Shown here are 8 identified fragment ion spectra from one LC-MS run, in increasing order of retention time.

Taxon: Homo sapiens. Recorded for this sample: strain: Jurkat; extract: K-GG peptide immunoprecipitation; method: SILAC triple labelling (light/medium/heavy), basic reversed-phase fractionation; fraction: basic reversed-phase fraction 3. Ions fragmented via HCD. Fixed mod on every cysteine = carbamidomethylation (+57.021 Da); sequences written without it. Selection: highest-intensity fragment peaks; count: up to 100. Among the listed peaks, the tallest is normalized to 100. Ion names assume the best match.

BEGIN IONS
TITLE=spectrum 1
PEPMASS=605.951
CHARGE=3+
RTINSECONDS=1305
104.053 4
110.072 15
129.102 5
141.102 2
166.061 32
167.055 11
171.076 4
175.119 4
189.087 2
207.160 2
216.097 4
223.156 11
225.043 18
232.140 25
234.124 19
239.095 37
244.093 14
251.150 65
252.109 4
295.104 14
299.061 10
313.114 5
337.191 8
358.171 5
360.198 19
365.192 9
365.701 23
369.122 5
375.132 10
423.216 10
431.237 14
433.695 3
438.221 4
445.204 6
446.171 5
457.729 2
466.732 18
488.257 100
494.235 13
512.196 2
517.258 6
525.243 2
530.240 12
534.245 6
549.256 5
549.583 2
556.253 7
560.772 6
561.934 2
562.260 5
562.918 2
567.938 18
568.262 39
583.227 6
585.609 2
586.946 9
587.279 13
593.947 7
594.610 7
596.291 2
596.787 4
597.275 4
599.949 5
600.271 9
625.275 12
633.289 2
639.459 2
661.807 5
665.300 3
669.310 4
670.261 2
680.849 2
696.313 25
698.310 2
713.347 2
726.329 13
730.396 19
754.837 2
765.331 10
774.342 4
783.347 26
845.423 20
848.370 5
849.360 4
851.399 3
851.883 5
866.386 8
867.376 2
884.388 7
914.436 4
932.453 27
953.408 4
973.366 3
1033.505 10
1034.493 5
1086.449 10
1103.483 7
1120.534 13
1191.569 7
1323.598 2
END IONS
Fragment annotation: 104.053 imm(M), 110.072 imm(H), 171.076 internal ST-H2O, 189.087 internal ST, 216.097 internal NE-CO, 223.156 a2, 244.093 internal NE, 251.150 b2, 252.109 internal HN, 365.192 b3, 365.701 y7++, 375.132 internal NEM, 423.216 y8++, 433.695 b8-H2O++, 446.171 internal NEMA, 457.729 y9-H2O++, 466.732 y9++, 494.235 b4, 512.196 internal HNEM, 517.258 y10++, 560.772 y11++, 587.279 y12-H2O++, 596.291 y12++, 599.949 precursor-H2O+++, 600.271 precursor-NH3+++, 625.275 b5, 661.807 y13++, 696.313 b6, 726.329 y14++, 730.396 y7, 765.331 b7-H2O, 774.342 y15-H2O++, 783.347 b7, 845.423 y8, 851.883 y16++, 866.386 b8-H2O, 867.376 b8-NH3, 884.388 b8, 914.436 y9-H2O, 932.453 y9, 953.408 b9-H2O, 1033.505 y10, 1086.449 b10, 1120.534 y11, 1191.569 y12
Peptide call: IHNEMASTSDKGAQGRN
How sure: very high

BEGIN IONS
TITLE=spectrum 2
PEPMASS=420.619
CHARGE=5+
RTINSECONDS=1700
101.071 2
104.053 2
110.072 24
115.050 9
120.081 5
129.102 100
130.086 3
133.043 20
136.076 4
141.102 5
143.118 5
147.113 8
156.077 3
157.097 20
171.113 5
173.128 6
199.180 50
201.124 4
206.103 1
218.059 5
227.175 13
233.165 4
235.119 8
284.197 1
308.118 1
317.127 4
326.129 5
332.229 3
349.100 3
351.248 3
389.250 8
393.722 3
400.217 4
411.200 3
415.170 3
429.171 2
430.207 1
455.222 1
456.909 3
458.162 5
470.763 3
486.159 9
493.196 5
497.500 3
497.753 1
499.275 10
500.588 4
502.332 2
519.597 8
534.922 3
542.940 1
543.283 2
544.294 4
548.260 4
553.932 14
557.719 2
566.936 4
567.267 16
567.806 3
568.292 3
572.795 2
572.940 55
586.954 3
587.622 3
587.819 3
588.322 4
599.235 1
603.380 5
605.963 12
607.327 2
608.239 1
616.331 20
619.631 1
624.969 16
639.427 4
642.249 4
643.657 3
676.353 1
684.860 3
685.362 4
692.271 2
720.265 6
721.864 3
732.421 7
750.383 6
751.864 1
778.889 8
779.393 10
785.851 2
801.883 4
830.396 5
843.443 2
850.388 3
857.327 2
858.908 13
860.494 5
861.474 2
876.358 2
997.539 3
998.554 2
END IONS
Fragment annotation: 101.071 imm(Q), 104.053 imm(M), 110.072 imm(H), 115.050 y1-H2O, 129.102 internal GV-CO, 133.043 imm(C(cam)), 143.118 internal LG-CO, 157.097 internal GV, 171.113 internal LG, 199.180 a2, 218.059 internal CG, 227.175 b2, 235.119 internal HP, 284.197 b3, 317.127 internal GVC, 326.129 internal GMH, 349.100 internal CGM, 389.250 y3, 456.909 y11+++, 486.159 internal CGMH, 499.275 y8++, 500.588 y12+++, 502.332 y4, 519.597 y13+++, 567.806 y9++, 572.940 y14+++, 603.380 y5, 605.963 y15+++, 607.327 y10-H2O++, 616.331 y10++, 624.969 y16+++, 676.353 y11-NH3++, 684.860 y11++, 685.362 y11++ M+1, 732.421 y6, 750.383 y12++, 778.889 y13++, 779.393 y13++ M+1, 850.388 y14-NH3++, 858.908 y14++, 997.539 y8
Peptide call: ILGVCGMHPHHQETLKKN
How sure: very high

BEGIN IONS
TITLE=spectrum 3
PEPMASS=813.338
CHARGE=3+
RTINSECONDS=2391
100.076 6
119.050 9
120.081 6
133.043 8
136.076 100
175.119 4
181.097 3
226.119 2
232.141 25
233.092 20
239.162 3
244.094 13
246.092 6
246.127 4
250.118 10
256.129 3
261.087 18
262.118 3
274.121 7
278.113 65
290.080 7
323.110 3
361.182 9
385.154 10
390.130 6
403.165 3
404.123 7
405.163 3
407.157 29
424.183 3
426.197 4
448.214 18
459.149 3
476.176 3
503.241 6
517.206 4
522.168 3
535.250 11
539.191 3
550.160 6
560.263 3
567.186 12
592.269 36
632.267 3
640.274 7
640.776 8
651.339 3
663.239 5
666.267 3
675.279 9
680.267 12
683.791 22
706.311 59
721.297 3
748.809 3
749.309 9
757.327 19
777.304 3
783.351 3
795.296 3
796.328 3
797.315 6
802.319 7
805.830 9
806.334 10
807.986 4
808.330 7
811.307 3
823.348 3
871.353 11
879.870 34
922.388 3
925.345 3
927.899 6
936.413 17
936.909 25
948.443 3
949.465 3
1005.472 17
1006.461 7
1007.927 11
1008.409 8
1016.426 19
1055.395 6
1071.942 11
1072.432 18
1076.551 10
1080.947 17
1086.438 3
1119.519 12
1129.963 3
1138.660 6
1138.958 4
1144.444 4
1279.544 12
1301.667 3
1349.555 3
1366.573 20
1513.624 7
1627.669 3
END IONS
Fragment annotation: 120.081 imm(F), 133.043 imm(C(cam)), 136.076 imm(Y), 246.127 internal CL-CO, 250.118 a2, 261.087 b2-NH3, 262.118 internal NF, 274.121 internal CL, 278.113 b2, 390.130 b3-NH3, 407.157 b3, 503.241 y10++, 550.160 b4-NH3, 560.263 y11++, 567.186 b4, 640.274 y12++, 640.776 y12++ M+1, 663.239 b5-NH3, 675.279 y13-NH3++, 680.267 b5, 683.791 y13++, 748.809 y14-NH3++, 757.327 y14++, 805.830 y15-NH3++, 806.334 y15-NH3++ M+1, 811.307 b6, 871.353 y16-NH3++, 879.870 y16++, 925.345 b7, 927.899 y17-NH3++, 936.413 y17++, 936.909 y17++ M+1, 1005.472 y10, 1007.927 y18-NH3++, 1016.426 y18++, 1055.395 b8-NH3, 1071.942 y19-H2O++, 1072.432 b8, 1080.947 y19++, 1119.519 y11, 1279.544 y12, 1349.555 y13-NH3, 1366.573 y13, 1513.624 y14, 1627.669 y15
Peptide call: YNECLMNFSCNGKN(deam)GSSEGRI
How sure: high

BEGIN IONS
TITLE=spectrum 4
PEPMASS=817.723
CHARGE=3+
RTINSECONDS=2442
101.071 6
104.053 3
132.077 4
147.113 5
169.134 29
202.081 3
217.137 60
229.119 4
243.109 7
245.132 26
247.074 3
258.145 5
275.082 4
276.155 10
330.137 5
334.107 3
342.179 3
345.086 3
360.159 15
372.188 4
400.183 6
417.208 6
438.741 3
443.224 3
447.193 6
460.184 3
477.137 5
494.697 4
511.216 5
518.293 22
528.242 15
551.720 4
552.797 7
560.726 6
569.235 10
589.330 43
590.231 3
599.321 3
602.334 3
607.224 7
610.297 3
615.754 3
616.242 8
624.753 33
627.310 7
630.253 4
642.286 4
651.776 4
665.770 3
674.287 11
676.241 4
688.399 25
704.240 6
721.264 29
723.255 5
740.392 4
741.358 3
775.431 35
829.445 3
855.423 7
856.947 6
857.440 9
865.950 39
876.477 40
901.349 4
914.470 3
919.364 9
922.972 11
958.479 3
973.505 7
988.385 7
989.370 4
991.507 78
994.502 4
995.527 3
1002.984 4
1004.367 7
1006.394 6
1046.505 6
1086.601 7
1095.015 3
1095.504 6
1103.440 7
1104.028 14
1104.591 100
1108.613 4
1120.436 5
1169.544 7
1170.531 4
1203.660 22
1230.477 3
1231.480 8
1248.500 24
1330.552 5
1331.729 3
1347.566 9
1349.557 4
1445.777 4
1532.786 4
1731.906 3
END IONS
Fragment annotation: 104.053 imm(M), 217.137 a2, 245.132 b2, 258.145 internal SVA, 334.107 internal MDS, 360.159 b3, 400.183 internal NPTS, 447.193 b4, 477.137 internal DSCN, 607.224 b5, 704.240 b6-NH3, 721.264 b6, 856.947 y16-H2O++, 857.440 y16-NH3++, 865.950 y16++, 901.349 b8-H2O, 914.470 y17-NH3++, 919.364 b8, 922.972 y17++, 973.505 y9-NH3, 988.385 b9-H2O, 989.370 b9-NH3, 994.502 y18-NH3++, 1002.984 y18++, 1006.394 b9, 1046.505 y19++, 1086.601 y10-NH3, 1095.015 y20-H2O++, 1095.504 y20-NH3++, 1104.028 y20++, 1120.436 b10, 1169.544 y21++, 1231.480 b11-H2O, 1330.552 b12-H2O, 1331.729 y12, 1445.777 y13, 1532.786 y14
Peptide call: IMDSCNPTSNQ(deam)VLDTSVAKEKL
How sure: high

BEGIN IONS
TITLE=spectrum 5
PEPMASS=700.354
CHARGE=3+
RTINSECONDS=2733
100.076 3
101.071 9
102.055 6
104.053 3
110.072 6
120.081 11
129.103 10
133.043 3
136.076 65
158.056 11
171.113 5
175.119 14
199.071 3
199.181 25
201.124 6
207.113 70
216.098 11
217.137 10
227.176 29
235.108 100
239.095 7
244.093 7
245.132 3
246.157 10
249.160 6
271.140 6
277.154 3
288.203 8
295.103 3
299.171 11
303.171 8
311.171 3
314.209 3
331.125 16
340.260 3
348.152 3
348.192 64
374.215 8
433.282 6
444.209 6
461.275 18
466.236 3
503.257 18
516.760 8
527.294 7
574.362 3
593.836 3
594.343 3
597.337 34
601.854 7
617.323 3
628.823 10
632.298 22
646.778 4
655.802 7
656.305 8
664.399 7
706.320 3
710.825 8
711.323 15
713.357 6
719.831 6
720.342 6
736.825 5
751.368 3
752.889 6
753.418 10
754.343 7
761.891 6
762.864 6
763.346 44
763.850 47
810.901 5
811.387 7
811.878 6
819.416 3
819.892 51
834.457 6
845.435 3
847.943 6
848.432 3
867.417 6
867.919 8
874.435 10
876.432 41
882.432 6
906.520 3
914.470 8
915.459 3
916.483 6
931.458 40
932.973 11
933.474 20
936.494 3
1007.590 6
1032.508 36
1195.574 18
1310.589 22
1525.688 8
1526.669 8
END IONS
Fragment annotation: 136.076 imm(Y), 207.113 a2, 235.108 b2, 288.203 y2, 348.192 b3, 461.275 b4, 466.236 y8++, 516.760 y9++, 574.362 b5, 617.323 y5, 655.802 y11++, 656.305 y11++ M+1, 710.825 y12-H2O++, 711.323 y12-NH3++, 719.831 y12++, 754.343 y13-H2O++, 763.346 y13++, 763.850 y13++ M+1, 810.901 y14-H2O++, 811.387 y14-NH3++, 819.892 y14++, 867.417 y15-H2O++, 867.919 y15-NH3++, 874.435 y7, 876.432 y15++, 914.470 y8-NH3, 931.458 y8, 932.973 y16++, 933.474 y16++ M+1, 1032.508 y9, 1195.574 y10, 1310.589 y11, 1525.688 y13
Peptide call: AYILLSQDYTGKEEQ(deam)ARL
How sure: high

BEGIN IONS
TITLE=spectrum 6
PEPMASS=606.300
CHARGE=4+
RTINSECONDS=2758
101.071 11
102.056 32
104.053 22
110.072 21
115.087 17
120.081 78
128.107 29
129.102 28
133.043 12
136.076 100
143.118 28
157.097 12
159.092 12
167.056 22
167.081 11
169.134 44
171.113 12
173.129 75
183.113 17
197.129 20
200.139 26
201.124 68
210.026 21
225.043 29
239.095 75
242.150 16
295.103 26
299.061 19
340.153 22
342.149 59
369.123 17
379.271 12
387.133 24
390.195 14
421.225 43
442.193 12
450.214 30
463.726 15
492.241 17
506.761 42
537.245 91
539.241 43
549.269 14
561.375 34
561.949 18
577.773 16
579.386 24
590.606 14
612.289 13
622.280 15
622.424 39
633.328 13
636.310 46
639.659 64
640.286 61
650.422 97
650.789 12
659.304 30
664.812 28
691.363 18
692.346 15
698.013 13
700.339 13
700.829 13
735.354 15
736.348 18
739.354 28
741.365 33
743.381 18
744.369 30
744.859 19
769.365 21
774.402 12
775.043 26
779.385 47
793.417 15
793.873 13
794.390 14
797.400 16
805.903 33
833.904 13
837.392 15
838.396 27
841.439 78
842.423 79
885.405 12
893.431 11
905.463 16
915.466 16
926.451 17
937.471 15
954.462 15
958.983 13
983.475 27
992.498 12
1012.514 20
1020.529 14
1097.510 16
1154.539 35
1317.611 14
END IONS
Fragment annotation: 104.053 imm(M), 110.072 imm(H), 120.081 imm(F), 136.076 imm(Y), 173.129 a2, 183.113 b2-H2O, 201.124 b2, 549.269 y10++, 561.949 y16+++, 612.289 a6, 622.280 b6-H2O, 639.659 b19+++, 640.286 b6, 659.304 y12++, 735.354 y14-H2O++, 739.354 b7, 741.365 y21+++, 744.369 y14++, 775.043 y22+++, 833.904 y16-NH3++, 842.423 y16++, 958.983 b19++, 992.498 b10, 1154.539 y11, 1317.611 y12
Peptide call: VTMNGHVPVGLYGN(deam)GFKSGSMRL
How sure: high

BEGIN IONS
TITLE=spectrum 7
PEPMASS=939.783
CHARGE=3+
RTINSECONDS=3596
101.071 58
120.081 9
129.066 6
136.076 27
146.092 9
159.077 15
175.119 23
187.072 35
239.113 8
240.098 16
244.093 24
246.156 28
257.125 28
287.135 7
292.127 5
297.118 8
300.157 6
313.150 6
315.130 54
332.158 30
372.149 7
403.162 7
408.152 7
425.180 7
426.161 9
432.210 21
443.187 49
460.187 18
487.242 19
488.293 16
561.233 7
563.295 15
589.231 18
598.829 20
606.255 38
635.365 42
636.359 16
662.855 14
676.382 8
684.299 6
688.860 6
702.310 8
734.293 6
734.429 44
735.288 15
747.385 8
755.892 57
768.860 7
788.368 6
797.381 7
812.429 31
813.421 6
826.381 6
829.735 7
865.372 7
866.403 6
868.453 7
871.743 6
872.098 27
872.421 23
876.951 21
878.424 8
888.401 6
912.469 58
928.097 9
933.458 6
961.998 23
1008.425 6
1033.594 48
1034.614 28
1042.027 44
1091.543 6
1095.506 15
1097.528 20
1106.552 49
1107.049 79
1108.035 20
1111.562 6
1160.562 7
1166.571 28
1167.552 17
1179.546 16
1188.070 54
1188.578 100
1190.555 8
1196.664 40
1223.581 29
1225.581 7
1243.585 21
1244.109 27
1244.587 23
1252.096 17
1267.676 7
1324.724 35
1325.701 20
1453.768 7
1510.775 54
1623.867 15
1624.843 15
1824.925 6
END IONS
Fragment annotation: 101.071 imm(Q), 120.081 imm(F), 136.076 imm(Y), 159.077 a2, 187.072 b2, 287.135 a3, 292.127 internal GAY, 297.118 b3-H2O, 315.130 b3, 372.149 internal DQQ, 425.180 b4-H2O, 426.161 b4-NH3, 443.187 b4, 589.231 b5-NH3, 598.829 y10++, 606.255 b5, 662.855 y12++, 735.288 b6, 747.385 y14-NH3++, 755.892 y14++, 812.429 y15++, 868.453 y16-NH3++, 876.951 y16++, 912.469 y17++, 961.998 y18++, 1033.594 y9, 1042.027 y19++, 1097.528 y20-H2O++, 1106.552 y20++, 1107.049 y20++ M+1, 1179.546 y21-NH3++, 1188.070 y21++, 1188.578 y21++ M+1, 1196.664 y10, 1243.585 y22-NH3++, 1252.096 y22++, 1324.724 y12, 1453.768 y13, 1510.775 y14, 1623.867 y15
Peptide call: ADQQYECVAEIGEGAYGKVFKARDL
How sure: high

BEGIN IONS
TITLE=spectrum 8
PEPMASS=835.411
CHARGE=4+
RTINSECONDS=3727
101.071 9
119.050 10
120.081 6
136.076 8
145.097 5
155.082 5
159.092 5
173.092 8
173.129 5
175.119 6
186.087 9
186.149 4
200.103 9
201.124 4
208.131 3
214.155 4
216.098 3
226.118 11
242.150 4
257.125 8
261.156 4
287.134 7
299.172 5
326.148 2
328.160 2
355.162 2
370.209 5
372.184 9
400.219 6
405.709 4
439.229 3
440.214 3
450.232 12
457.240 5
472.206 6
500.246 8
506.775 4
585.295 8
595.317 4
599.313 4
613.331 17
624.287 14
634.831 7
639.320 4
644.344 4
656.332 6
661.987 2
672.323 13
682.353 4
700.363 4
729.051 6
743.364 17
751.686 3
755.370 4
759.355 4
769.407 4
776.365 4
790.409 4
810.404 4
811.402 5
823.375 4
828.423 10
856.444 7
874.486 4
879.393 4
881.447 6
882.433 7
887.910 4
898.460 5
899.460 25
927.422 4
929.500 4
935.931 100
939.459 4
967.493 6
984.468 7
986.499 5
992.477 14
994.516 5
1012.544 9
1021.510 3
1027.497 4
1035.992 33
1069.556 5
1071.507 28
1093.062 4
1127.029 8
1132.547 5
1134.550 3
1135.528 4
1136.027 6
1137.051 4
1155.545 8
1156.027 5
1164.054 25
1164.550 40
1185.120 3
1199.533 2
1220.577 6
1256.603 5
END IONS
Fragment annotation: 101.071 imm(Q), 145.097 a2, 155.082 b2-H2O, 173.092 b2, 173.129 internal LS-CO, 186.087 internal GQ, 200.103 internal AQ, 201.124 internal LS, 214.155 internal QL-CO, 216.098 internal SQ, 226.118 b3-H2O, 242.150 internal QL, 257.125 internal QQ, 287.134 internal SQA, 299.172 internal LGQ, 328.160 internal AQQ, 355.162 b4-NH3, 370.209 internal QQL, 372.184 b4, 400.219 internal LSQA, 457.240 internal QQLS, 500.246 b5, 585.295 y4, 595.317 b6-H2O, 613.331 b6, 624.287 y15+++, 661.987 y16+++, 682.353 b7-H2O, 700.363 b7, 776.365 y20+++, 810.404 b8-H2O, 811.402 b8-NH3, 828.423 b8, 856.444 y7, 881.447 b9-H2O, 882.433 b9-NH3, 899.460 b9, 927.422 y15-NH3++, 935.931 y15++, 992.477 y16++, 994.516 b10-H2O, 1012.544 b10, 1027.497 y17-NH3++, 1035.992 y17++, 1069.556 b11, 1071.507 y18++, 1127.029 y19-NH3++, 1135.528 y19++, 1136.027 y19++ M+1, 1155.545 y20-NH3++, 1164.054 y20++, 1164.550 y20++ M+1, 1220.577 y21++
Peptide call: ATAQQLSQALGQASLPQ(deam)ECEKELASLCHRL
How sure: high